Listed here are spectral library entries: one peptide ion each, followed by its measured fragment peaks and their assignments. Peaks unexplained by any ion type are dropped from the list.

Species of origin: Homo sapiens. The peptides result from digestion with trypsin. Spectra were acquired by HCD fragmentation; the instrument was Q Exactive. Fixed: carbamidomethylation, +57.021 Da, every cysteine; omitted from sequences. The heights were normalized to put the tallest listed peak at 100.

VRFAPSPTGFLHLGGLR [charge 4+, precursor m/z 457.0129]
```
	110.071: 37 immonium H
	120.081: 27 b2-NH3 2+
	157.097: 5 internal-PS-CO
	171.113: 10 internal-LG
	175.119: 10 y1
	185.092: 4 internal-PS
	199.107: 5 internal-PT
	223.155: 3 internal-LH-CO
	237.645: 6 b4 2+
	238.119: 4 internal-APS-H2O
	239.150: 9 b2-NH3
	251.150: 8 internal-LH
	256.129: 3 internal-APS
	256.177: 8 b2
	286.171: 11 b5 2+
	306.144: 7 internal-TGF
	326.698: 22 y6 2+
	329.686: 3 b6 2+
	345.225: 4 y3
	375.250: 4 a3
	383.241: 7 y7 2+
	385.219: 3 y4-NH3
	389.892: 7 y11 3+
	402.245: 51 y4
	446.287: 21 a4
	474.282: 100 b4
	485.285: 17 y9 2+
	515.330: 47 y5
	526.803: 9 y10-H2O 2+
	535.808: 23 y10 2+
	584.334: 15 y11 2+
	630.371: 19 a6
	640.355: 17 b6-H2O
	652.388: 42 y6
	658.366: 34 b6
	765.471: 19 y7
	912.540: 4 y8
	969.561: 15 y9
	1070.607: 9 y10
```
Probability: 99%